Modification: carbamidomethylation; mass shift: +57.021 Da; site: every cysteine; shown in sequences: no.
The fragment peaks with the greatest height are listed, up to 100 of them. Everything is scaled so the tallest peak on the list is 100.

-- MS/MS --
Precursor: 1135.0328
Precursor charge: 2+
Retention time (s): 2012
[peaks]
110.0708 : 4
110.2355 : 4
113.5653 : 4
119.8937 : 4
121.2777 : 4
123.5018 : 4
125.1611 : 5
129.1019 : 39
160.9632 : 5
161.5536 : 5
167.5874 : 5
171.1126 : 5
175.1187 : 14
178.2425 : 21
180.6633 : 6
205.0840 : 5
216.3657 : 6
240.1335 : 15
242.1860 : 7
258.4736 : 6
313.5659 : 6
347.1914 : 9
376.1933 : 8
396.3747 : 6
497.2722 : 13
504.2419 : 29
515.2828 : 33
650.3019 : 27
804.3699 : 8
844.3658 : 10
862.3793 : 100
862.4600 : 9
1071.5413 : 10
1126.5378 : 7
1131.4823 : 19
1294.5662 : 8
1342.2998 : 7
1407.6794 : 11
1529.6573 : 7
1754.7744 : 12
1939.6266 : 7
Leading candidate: GSIKEPLSYYGPDPN[+0.9840]GEETSK (confidence 0.90)
Modifications: deamidation on N15; Elemental formula: C99H149N23O38; Error: +3.4 ppm; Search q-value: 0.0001; Neutral mass: 2268.051 Da
Peak assignments:
y1-H2O 129.1019
b3-H2O 240.1335
int IK 242.1860
b5-H2O 497.2722
b5 515.2828
y6 650.3019
y8-H2O 844.3658
y8 862.3793
y11 1131.4823
b13 1407.6794
y16 1754.7744

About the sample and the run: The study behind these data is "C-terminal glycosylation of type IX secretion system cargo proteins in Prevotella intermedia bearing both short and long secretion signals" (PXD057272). The sample derives from Prevotella intermedia ATCC 25611 = DSM 20706. Conditions of this sample: strain: ATCC 25611; medium: brain-heart infusion and tryptic soy broth with hemin, vitamin K and cysteine; time: 24 h growth. Cleavage enzyme: trypsin. These spectra were measured on Orbitrap Fusion Lumos.